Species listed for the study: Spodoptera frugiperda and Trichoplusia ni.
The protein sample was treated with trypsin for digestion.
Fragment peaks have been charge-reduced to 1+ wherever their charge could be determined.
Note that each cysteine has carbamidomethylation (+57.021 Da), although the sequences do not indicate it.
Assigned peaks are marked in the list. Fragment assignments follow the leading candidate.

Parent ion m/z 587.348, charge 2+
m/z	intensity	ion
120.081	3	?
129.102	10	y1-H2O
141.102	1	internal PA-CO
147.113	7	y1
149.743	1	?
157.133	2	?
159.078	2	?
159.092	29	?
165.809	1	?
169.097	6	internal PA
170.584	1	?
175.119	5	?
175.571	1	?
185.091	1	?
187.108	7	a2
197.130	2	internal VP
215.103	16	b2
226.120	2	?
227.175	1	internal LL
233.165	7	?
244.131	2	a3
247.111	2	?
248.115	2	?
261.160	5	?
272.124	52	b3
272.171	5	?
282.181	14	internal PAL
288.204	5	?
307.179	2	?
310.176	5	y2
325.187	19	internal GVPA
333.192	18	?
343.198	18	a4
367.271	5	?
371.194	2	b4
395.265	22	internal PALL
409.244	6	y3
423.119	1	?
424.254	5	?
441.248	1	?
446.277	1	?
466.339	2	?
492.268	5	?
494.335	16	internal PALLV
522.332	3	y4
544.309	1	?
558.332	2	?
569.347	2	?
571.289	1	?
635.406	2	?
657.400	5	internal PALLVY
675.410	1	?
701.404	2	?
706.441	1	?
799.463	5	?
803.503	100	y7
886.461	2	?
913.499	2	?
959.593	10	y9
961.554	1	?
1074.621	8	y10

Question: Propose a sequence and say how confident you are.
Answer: VDGVPALLVYK (prob. 0.99)

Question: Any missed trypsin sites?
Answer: It has none.